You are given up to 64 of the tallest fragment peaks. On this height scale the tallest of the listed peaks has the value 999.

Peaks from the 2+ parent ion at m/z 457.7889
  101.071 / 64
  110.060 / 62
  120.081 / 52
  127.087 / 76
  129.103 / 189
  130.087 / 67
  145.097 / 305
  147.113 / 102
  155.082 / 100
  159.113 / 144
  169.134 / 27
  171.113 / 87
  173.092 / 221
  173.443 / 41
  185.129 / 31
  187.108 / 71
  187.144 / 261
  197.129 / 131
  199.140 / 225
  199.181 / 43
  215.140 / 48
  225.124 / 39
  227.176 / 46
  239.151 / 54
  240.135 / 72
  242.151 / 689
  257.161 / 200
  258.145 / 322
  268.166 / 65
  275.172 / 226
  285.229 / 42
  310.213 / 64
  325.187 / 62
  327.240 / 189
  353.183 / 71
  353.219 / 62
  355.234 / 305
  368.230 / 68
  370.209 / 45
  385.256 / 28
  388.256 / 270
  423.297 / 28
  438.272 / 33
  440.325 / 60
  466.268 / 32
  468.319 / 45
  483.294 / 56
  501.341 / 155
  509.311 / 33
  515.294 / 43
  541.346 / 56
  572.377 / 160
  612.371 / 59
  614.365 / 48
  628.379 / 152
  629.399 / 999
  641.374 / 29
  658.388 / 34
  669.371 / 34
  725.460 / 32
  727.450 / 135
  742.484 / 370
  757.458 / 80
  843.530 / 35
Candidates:
* ATLGALLQK [firm, 99%]
Modified residues: none
Molecular formula: C41H75N11O12
Calculated monoisotopic mass: 913.5597 Da
Precursor error: +3.9 ppm
Matched intensity: 71%
Backbone bonds with an ion: 8 of 8
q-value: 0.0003
Protein: Neurobeachin-like protein 1 (NBEAL1, Q6ZS30)
Neutral mass: 913.563 Da
Marked peaks: 101.071 imm(Q); 129.103 y1-H2O; 130.087 y1-NH3; 145.097 a2; 147.113 y1; 155.082 b2-H2O; 171.113 LG internal; 173.092 b2; 185.129 AL internal; 187.144 TL-CO internal; 197.129 TL-H2O internal; 199.181 LL-CO internal; 215.140 TL internal; 227.176 LL internal; 242.151 LQ internal; 257.161 y2-H2O; 258.145 y2-NH3; 268.166 b3-H2O; 275.172 y2; 325.187 b4-H2O; 355.234 LLQ internal; 388.256 y3; 501.341 y4; 509.311 b6-H2O; 572.377 y5; 612.371 y6-NH3; 629.399 y6; 725.460 y7-NH3; 742.484 y7; 843.530 y8

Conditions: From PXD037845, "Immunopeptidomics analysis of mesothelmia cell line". The biological material was derived from Homo sapiens. There was no protease digestion in this experiment. Mass spectrometer: Orbitrap Fusion.